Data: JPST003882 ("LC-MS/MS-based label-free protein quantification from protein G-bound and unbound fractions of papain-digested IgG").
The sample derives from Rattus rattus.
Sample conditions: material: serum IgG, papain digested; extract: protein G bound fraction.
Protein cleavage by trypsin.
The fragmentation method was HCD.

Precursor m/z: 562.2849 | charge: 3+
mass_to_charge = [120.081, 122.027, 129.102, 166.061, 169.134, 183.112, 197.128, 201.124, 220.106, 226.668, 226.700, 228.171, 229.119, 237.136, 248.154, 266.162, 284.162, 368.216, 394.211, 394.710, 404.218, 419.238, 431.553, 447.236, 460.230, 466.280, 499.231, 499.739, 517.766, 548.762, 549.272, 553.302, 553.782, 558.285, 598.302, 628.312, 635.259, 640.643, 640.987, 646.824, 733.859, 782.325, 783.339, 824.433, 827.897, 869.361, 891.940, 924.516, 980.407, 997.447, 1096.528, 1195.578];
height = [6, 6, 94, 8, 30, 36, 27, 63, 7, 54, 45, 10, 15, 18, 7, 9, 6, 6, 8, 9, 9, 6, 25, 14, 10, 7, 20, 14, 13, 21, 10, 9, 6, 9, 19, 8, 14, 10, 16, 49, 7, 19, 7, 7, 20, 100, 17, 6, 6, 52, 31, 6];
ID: none found
Precursor neutral mass: 1683.833 Da